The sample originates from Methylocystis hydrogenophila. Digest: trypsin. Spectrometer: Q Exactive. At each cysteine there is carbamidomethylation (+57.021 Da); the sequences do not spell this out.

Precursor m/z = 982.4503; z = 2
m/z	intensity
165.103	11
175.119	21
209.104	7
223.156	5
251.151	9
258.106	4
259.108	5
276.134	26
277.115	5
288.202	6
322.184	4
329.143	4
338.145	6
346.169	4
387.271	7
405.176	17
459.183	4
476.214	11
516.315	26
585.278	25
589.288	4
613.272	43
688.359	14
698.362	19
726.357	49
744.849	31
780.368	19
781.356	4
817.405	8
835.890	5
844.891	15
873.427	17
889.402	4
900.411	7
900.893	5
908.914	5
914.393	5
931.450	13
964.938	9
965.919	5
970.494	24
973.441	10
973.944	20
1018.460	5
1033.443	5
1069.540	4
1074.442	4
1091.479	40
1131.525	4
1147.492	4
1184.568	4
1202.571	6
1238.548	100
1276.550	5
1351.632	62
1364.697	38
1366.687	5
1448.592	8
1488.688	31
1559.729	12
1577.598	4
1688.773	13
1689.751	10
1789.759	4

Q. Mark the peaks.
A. 175.119 = y1+, 259.108 = b2-H2O+, 277.115 = b2+, 329.143 = int QEA, 589.288 = y5+, 726.357 = y6+, 835.890 = y14-NH3++, 889.402 = y7+, 900.411 = y15-NH3++, 908.914 = y15++, 973.441 = precursor-H2O++, 973.944 = precursor-NH3++, 1018.460 = y8+, 1131.525 = y9+, 1184.568 = y10-H2O+, 1202.571 = y10+, 1238.548 = b10+, 1789.759 = b15+

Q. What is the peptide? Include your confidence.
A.
1. FEIDQEALEYHGVEER, near certain, 99%

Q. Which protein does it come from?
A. Efflux RND transporter permease subunit (F7D13_09720, A0ABX6EIV2, Methylocystis rosea), residues 749 to 764 (not unique: other genes encoding it, 1).